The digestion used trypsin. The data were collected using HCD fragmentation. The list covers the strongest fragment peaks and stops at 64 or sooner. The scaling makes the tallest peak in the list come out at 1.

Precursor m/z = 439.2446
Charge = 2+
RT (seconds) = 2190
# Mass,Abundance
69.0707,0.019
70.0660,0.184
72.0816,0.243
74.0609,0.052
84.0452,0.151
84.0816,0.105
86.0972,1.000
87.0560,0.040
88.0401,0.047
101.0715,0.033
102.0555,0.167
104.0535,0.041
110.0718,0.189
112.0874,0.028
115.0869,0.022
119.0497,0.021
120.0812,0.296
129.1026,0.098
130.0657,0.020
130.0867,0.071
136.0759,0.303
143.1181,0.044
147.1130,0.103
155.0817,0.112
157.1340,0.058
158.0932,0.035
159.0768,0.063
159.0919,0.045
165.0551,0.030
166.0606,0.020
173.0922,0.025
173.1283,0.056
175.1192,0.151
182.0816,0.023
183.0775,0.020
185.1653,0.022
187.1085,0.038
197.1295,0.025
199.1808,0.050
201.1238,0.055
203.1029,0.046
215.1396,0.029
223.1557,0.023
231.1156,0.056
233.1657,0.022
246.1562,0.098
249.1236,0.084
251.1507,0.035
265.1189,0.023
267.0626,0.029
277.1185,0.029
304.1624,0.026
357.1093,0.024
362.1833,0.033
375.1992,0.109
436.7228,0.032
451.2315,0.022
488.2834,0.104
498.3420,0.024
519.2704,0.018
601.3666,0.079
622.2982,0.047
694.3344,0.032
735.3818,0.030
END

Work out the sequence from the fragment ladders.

Precursor neutral mass is 876.475 Da (m/z 439.2446, charge state 2+).

y ladder as read from the C-terminus, with water plus a proton (19.018) as the base:
y1 175.1192: +156.1014 = R
y2 246.1562: +71.0370 = A
y3 375.1992: +129.0430 = E
y4 488.2834: +113.0842 = L/I
y5 601.3666: +113.0832 = L/I
From the last y ion to the whole peptide (MH+): 276.12 = a gap, perhaps E + F

Reading, N- to C-terminus: [276.12]LLEAR (unresolved stretches are given as masses). Each L may be isoleucine.

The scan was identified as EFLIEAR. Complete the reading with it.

276.12 = EF (calculated 276.111)
Total: 876.471 Da calculated, 876.475 Da from the precursor.

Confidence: 95%
Assigned peaks:
mz,ion
84.0452,imm E-H2O
86.0972,imm L/I
102.0555,a1+
112.0874,imm R-NH3
120.0812,imm F
158.0932,y1-NH3+
175.1192,y1+
246.1562,y2+
249.1236,a2+
277.1185,b2+
375.1992,y3+
488.2834,y4+
601.3666,y5+